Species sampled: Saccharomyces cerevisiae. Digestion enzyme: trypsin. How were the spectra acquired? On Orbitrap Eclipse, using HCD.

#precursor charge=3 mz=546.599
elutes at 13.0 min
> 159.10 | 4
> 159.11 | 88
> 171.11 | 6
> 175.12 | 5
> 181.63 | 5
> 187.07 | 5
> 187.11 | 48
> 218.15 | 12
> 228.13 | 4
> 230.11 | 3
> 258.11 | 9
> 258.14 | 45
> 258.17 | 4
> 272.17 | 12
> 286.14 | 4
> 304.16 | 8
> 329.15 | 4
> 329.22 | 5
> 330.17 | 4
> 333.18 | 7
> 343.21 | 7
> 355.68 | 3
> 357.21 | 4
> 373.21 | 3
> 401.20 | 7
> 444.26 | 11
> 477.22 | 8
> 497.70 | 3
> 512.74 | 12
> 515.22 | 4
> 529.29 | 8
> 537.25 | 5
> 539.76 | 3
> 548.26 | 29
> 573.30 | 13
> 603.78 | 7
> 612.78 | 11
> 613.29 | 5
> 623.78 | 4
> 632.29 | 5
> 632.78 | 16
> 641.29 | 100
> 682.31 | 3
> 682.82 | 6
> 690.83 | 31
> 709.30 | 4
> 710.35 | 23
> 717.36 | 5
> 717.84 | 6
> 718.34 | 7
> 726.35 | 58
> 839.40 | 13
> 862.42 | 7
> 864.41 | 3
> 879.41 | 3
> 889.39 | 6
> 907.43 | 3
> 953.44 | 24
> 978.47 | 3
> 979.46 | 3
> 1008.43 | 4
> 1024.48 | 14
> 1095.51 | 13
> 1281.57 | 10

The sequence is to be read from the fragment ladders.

The neutral mass calculated from the precursor m/z 546.599 and charge 3+ is 1636.775 Da.

Starting from water plus a proton (19.018), the y series reads from the C-terminus:
y1 175.12: +156.10 = R
y2 272.17: +97.05 = P
y3 343.21: +71.04 = A
y4 444.26: +101.05 = T
y5 573.30: +129.04 = E
y6 710.35: +137.05 = H
y7 839.40: +129.05 = E
y8 953.44: +114.04 = N
y9 1024.48: +71.04 = A
y10 1095.51: +71.03 = A
y ion 1281.57: +186.06 = a gap that may be W, or A + D, or E + G (this step gives no order)
Intact peptide (MH+) less the final y ion: 356.21 = an unassigned stretch

b ladder, read from the N-terminal end, beginning with a proton (1.007):
b2 187.11: +186.10 = a gap that may be S + V (this step gives no order)
b3 258.14: +71.03 = A
b4 357.21: +99.07 = V

Partial sequence: {186.10}AV{186.06}AANEHETAPR.

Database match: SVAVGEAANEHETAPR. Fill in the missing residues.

- SV: calculated 186.100, observed 186.10
- GE: calculated 186.064, observed 186.06
Total: 1636.781 Da calculated, 1636.775 Da from the precursor.

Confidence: very high, 99%
Assignments: 175.12: y1 | 272.17: y2 | 343.21: y3 | 444.26: y4 | 573.30: y5 | 710.35: y6 | 355.68: y6^2+ | 839.40: y7 | 953.44: y8 | 477.22: y8^2+ | 1024.48: y9 | 512.74: y9^2+ | 1095.51: y10 | 548.26: y10^2+ | 612.78: y11^2+ | 1281.57: y12 | 641.29: y12^2+ | 690.83: y13^2+ | 726.35: y14^2+ | 187.11: b2 | 258.14: b3 | 357.21: b4 | 603.78: y11-H2O^2+ | 632.29: y12-H2O^2+ | 632.78: y12-NH3^2+ | 682.31: y13-NH3^2+ | 717.84: y14-NH3^2+ | 159.11: a2 | 329.22: a4 | 171.11: internal-VA | 187.07: internal-GE | 228.13: internal-AVG | 258.11: internal-GEA | 286.14: internal-VGE | 329.15: internal-GEAA | 682.82: y13-NH3^2+ 13C | 718.34: y14-NH3^2+ 13C